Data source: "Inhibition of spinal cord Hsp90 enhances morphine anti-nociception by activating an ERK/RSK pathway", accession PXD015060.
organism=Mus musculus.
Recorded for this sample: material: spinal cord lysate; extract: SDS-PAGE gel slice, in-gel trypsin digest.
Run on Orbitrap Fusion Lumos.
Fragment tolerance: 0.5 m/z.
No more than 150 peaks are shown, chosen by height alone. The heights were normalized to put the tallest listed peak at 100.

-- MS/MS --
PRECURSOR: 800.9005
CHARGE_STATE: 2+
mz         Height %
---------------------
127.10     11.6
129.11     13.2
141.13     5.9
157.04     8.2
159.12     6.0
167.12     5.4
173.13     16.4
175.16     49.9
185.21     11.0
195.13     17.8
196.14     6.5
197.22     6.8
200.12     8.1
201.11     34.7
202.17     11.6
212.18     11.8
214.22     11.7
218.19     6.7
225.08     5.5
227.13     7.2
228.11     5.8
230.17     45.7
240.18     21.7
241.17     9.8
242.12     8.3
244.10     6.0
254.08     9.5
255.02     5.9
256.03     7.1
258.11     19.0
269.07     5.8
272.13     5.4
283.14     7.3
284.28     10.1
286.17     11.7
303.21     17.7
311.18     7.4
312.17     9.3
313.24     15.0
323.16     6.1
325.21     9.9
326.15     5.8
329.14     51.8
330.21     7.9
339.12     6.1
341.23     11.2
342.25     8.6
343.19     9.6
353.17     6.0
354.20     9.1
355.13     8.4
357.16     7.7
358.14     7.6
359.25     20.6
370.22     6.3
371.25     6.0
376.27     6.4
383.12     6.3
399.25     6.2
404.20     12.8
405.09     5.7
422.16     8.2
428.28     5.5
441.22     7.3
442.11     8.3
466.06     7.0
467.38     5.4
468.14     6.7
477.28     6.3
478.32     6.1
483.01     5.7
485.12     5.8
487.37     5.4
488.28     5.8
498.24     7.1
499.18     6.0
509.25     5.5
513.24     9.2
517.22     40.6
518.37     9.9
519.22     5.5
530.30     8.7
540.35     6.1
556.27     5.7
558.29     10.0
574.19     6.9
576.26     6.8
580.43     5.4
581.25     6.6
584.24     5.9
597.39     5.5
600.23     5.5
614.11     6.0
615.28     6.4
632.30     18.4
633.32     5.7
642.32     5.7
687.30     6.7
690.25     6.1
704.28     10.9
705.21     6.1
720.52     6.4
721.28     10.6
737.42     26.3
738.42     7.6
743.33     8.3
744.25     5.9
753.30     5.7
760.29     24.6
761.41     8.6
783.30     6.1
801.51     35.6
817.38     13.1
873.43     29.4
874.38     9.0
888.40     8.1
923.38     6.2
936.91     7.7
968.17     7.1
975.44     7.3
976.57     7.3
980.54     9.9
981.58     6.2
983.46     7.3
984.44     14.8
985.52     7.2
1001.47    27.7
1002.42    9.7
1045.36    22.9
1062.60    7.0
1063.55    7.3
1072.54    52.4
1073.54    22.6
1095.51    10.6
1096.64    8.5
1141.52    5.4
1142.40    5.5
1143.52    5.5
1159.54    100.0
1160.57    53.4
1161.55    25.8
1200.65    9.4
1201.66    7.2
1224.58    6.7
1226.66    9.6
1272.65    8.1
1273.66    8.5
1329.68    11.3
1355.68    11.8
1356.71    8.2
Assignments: 175.16 is y1 +R | 404.20 is y3 +ND | 517.22 is y4 +L | 632.30 is y5 +D | 760.29 is y6 +Q | 873.43 is y7 +L | 1001.47 is y8 +Q | 1072.54 is y9 +A | 230.17 is b2 +TQ | 359.25 is b3 +E | 600.23 is b5 +K(ac)A | 157.04 is y1-H2O | 272.13 is y2-H2O | 615.28 is y5-NH3 | 743.33 is y6-NH3 | 983.46 is y8-H2O | 984.44 is y8-NH3 | 1224.58 is y10-H2O | 212.18 is b2-H2O | 341.23 is b3-H2O | 518.37 is y4 isotope | 633.32 is y5 isotope | 761.41 is y6 isotope | 874.38 is y7 isotope | 985.52 is y8-NH3 isotope | 1002.42 is y8 isotope | 1073.54 is y9 isotope
ID: TQEK(ac)AQLQDLNDR
Confidence: 99%
Elemental formula: C65H109N21O26; Precursor mass error: +0.7 ppm; Protein match: Neurofilament light polypeptide (Nefl, P08551); Residues: 88-100; Organism: Mus musculus; Observed mass: 1599.786 Da